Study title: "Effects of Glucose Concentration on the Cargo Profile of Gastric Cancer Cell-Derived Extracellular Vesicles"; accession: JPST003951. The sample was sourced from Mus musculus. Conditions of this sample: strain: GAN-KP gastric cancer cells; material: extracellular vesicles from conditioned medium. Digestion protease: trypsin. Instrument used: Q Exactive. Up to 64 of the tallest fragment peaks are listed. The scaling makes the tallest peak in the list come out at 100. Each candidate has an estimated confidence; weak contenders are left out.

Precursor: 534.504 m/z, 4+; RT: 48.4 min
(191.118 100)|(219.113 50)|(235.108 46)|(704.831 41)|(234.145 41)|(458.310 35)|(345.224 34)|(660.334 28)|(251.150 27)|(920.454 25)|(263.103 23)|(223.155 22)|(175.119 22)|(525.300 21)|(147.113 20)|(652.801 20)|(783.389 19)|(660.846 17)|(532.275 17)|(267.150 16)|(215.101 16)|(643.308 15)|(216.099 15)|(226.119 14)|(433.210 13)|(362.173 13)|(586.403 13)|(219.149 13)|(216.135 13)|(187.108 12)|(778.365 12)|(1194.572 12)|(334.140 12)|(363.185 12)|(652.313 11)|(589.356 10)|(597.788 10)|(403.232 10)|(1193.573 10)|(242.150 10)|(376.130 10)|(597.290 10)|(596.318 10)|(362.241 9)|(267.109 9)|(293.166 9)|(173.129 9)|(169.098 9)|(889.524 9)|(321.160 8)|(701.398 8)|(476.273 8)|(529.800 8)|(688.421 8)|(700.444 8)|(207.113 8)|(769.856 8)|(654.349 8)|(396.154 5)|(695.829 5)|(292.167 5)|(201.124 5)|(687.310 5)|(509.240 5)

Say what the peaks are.
147.11: y1 +K
234.15: y2 +S
362.24: y3 +K
525.30: y4 +Y
654.35: y5 +E
783.39: y6 +E
920.45: y7 +H
1193.57: y9 +C[Carbamidomethyl]L
597.29: y9++
704.83: y11++ +SQ
778.37: y12++ +F
219.11: b2 +AF
433.21: b4 +VD
216.14: y2-H2O
652.31: y10-H2O++
652.80: y10-NH3++
695.83: y11-H2O++
769.86: y12-NH3++
191.12: a2
187.11: int VD-CO
207.11: int FS-CO
215.10: int VD
216.10: int SQ
223.16: int LH-CO
235.11: int FS
251.15: int LH
263.10: int DF
267.11: int HE
292.17: int YK
362.17: int FVD
376.13: int SQC[Carbamidomethyl]
396.15: int HEE
509.24: int FVDF
597.79: y9++ M+1
1194.57: y9 M+1

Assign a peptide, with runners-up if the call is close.
1. AFVDFFSQC[Carbamidomethyl]LHEEYKSK (high, 99%)

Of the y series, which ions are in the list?
y1, y2, y3, y4, y5, y6, y7, y9, y11 and y12.

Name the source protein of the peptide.
Very-long-chain 3-oxoacyl-CoA reductase (Hsd17b12, O70503), residues 207 to 223.

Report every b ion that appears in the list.
b2 and b4.

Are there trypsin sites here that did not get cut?
1, C-terminal to K15.